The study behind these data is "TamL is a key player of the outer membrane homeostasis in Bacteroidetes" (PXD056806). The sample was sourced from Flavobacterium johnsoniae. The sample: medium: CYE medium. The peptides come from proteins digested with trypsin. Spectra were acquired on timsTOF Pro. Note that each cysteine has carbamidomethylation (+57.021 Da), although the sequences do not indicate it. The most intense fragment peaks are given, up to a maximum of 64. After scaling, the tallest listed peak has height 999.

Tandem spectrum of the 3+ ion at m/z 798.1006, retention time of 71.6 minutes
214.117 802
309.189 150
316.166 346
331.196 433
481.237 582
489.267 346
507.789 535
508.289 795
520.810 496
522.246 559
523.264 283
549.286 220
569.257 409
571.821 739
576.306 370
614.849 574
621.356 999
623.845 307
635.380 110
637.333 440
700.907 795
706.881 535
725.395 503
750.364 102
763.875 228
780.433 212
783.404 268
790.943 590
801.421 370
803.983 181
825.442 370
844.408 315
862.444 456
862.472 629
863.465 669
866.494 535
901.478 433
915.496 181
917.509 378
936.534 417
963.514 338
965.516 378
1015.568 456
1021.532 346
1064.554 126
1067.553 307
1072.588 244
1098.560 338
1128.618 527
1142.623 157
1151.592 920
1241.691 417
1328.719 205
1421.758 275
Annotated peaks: y5 at 522.246, y8 +LNL at 862.472, y9 +T at 963.514, y10 +T at 1064.554, y11 +S at 1151.592, y11 2+ at 576.306, b8 at 915.496, b9 2+ +V at 507.789, b11 +GG at 1128.618, b12 +L at 1241.691, b12 2+ at 621.356, b13 +S at 1328.719, y12-H2O 2+ at 623.845, b14-NH3 2+ at 706.881, int(VGG) at 214.117
Putative peptide: TGNIRPYLVGGLSTTLNLSSNSK (high, 90%)
Molecular formula: C103H174N30O35
Calculated mass: 2391.2758 Da
Error: +1.7 ppm
Explained intensity: 33%
Backbone bonds with an ion: 8 of 22
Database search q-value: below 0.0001
Order not shown by the fragments: T1-L8, L16-L18, S19-K23